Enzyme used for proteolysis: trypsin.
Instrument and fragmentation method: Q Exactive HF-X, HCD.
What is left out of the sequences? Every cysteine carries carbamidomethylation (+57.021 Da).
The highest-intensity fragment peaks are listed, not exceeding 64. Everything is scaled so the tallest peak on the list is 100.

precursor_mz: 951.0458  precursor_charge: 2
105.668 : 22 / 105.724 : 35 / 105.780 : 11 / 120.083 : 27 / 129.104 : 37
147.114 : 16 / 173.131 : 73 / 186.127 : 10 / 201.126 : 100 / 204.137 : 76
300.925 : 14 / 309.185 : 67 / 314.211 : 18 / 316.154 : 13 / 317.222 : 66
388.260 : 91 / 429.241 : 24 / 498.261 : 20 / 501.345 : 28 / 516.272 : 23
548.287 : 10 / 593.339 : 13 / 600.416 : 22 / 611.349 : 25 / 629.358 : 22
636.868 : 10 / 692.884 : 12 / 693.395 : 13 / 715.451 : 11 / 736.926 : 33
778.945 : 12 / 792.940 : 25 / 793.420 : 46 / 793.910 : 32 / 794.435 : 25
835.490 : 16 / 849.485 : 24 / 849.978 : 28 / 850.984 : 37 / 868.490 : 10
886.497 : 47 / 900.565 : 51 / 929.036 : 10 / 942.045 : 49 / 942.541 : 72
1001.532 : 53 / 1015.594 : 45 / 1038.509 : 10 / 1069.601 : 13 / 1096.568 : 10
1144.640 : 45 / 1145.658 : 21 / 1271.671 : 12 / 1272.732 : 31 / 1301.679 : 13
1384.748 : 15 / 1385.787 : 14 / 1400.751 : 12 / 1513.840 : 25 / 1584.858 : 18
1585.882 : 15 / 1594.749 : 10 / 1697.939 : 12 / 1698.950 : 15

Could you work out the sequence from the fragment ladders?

Precursor m/z = 951.0458, charge = 2+, neutral mass = 1900.077 Da.

y ladder from the C-terminus, baseline water + proton = 19.018:
y1 147.114: +128.096 = K
y2 204.137: +57.023 = G
y3 317.222: +113.085 = L/I
y4 388.260: +71.038 = A
y5 501.345: +113.085 = L/I
y6 600.416: +99.071 = V
y7 715.451: +115.035 = D
y9 900.565: +185.114 = possibly G + K
y10 1015.594: +115.029 = a gap consistent with D
y11 1144.640: +129.046 = E
y12 1272.732: +128.092 = K
Final y -> MH+: 628.35 = residues left unassigned

b ladder (N-terminus first), start = proton (1.007):
b2 201.126: +200.119 = possibly L/I + S, or T + V
b3 314.211: +113.085 = L/I
b4 429.241: +115.030 = D
b5 516.272: +87.031 = S
b6 629.358: +113.086 = L/I
b8 886.497: +257.139 = possibly E + K, or R + T
b9 1001.532: +115.035 = a gap consistent with D
b(n) 1301.679: +300.147 = residues left unassigned
b(n) 1400.751: +99.072 = V
b(n) 1513.840: +113.089 = L/I
b(n) 1584.858: +71.018 = A
b(n) 1697.939: +113.081 = L/I
Subtract the last b ion from the whole peptide (MH+, less water): 185.13 = possibly G + K

That gives (200.119 Da)LDSLKE(115.035 Da)(185.114 Da)DVLALGK; these steps do not settle the rest. Each L may be isoleucine.

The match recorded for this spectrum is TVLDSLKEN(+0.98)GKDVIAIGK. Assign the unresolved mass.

200.119 = TV (calculated 200.116)
115.035 = N(+0.98) (calculated 115.027)
185.114 = GK (calculated 185.116)
The peptide's calculated mass is 1900.052 Da.

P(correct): 99%
Marked peaks: 129.10 [y1-H2O]; 147.11 [y1]; 173.13 [a2]; 186.13 [y2-H2O]; 201.13 [b2]; 204.14 [y2]; 314.21 [b3]; 316.15 [internal-LDS]; 317.22 [y3]; 388.26 [y4]; 429.24 [b4]; 498.26 [b5-H2O]; 501.35 [y5]; 516.27 [b5]; 600.42 [y6]; 611.35 [b6-H2O]; 629.36 [b6]; 636.87 [y12^2]; 715.45 [y7]; 736.93 [y14^2]; 792.94 [b15^2]; 794.44 [y15^2]; 849.49 [b16^2]; 850.98 [y16^2]; 868.49 [b8-H2O]; 886.50 [b8]; 900.57 [y9]; 942.05 [parent-H2O^2]; 942.54 [parent-NH3^2]; 1001.53 [b9]; 1015.59 [y10]; 1144.64 [y11]; 1272.73 [y12]; 1301.68 [b12]; 1400.75 [b13]; 1513.84 [b14]; 1584.86 [b15]; 1697.94 [b16]; 1698.95 [b16 13C]